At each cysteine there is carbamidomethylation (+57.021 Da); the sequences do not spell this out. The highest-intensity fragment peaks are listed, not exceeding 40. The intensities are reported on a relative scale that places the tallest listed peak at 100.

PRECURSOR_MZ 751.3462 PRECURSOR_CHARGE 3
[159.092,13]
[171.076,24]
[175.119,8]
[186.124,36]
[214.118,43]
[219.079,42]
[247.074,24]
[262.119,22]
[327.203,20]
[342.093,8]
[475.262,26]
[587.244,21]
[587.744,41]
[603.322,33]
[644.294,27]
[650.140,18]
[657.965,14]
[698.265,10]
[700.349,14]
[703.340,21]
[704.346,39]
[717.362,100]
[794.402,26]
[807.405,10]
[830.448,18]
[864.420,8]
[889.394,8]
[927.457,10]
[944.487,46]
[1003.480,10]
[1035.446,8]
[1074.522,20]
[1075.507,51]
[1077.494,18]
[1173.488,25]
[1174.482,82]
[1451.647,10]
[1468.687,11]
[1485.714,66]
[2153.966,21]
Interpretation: DMFNMKPEWENLNQSNVR (confidence 0.99)
Elemental formula: C96H146N28O31S2
Mass error: +0.8 ppm
Cleavages seen: 9 of 17
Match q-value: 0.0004
Residues the ladder does not order: D1-M2, F3-M5, P7-E10, S15-V17
Peak assignments: {"159.092": "immonium W", "175.119": "y1", "186.124": "int. NV-CO", "214.118": "int. NV", "219.079": "a2", "247.074": "b2", "262.119": "int. FN", "475.262": "y4", "603.322": "y5", "717.362": "y6", "807.405": "y13^2", "830.448": "y7", "864.420": "y14-NH3^2", "889.394": "b14^2", "927.457": "y8-NH3", "944.487": "y8", "1003.480": "y16^2", "1468.687": "y12-NH3", "1485.714": "y12"}

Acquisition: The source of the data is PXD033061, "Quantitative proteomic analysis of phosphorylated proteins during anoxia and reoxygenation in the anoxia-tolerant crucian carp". The sample is from Carassius carassius. Experimental condition: material: brain; extract: phosphopeptides (TiO2 enrichment). The protease here was trypsin. Acquired on Q Exactive.